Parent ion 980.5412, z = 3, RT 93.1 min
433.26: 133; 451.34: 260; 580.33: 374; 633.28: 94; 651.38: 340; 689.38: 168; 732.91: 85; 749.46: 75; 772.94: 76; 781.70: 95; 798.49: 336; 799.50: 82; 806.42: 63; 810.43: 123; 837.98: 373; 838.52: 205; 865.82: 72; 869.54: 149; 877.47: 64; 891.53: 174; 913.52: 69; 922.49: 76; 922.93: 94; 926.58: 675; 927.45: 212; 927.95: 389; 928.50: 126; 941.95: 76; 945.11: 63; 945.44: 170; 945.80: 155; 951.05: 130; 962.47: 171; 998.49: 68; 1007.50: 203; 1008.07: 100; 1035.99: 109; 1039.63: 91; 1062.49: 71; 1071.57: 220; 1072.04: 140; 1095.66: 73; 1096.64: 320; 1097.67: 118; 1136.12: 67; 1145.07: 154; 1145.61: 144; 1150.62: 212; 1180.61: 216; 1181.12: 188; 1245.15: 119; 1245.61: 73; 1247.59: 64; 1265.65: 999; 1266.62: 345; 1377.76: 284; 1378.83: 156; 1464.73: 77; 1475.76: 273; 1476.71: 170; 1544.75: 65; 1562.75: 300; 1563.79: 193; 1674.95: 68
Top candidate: [TMTpro]-QPM[Oxidation]TLTDGTPLSPALGIGAFAEK[TMTpro]
Match probability: 0.99
Alternatives: none
Mods: a TMTpro tag on the N-terminus, oxidation on M3 and a TMTpro tag on K23
Monoisotopic mass: 2938.5971 Da
Mass error: +1.6 ppm
Explained intensity: 76%
Bonds covered: 14 of 22
Source protein: Formaldehyde dehydrogenase MscR, NAD/mycothiol-dependent / S-nitrosomycothiol reductase MscR (KY5_1139, A0A291Q3T2)
Position in protein: 115-137
Taxon: Streptomyces formicae
Measured neutral mass: 2938.602 Da
Order taken from the database: P2-L5, T6-T9, P10-L11, P13-A14
Peak labels:
433.26,b_1
451.34,y_1
580.33,y_2
633.28,b_9²⁺ or y_3-H2O
651.38,y_3
689.38,y_11²⁺
732.91,y_12²⁺
772.94,b_12-H2O²⁺
798.49,y_4
799.50,y_4 iso1
837.98,y_14²⁺
865.82,b_14²⁺
869.54,y_5
891.53,b_5
913.52,b_15-H2O²⁺
922.93,b_15²⁺
926.58,y_6
927.45,y_6 iso1
941.95,b_16-H2O²⁺
951.05,b_16²⁺
998.49,b_17-H2O²⁺
1007.50,b_17²⁺
1035.99,b_18²⁺
1039.63,y_7
1062.49,b_19-H2O²⁺
1071.57,b_19²⁺
1096.64,y_8
1097.67,y_8 iso1
1136.12,b_20-H2O²⁺
1145.07,b_20²⁺
1180.61,b_21²⁺
1245.15,b_22²⁺ or y_22-H2O²⁺
1247.59,b_9-H2O
1265.65,b_9
1266.62,b_9 iso1
1377.76,y_11
1378.83,y_11 iso1
1464.73,y_12
1475.76,b_11
1476.71,b_11 iso1
1544.75,b_12-H2O
1562.75,b_12
1563.79,b_12 iso1
1674.95,y_14

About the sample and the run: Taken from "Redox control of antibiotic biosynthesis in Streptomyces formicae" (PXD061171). Biological source: Streptomyces formicae. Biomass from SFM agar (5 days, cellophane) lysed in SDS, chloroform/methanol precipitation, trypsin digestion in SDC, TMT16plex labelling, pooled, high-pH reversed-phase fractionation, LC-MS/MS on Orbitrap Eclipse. Sample conditions: material: whole-cell biomass; medium: SFM agar; time: 5 days growth. The enzyme used for digestion was trypsin. Which instrument and fragmentation? Orbitrap Eclipse and CID. The fragment scans are low resolution (about ±0.5 m/z).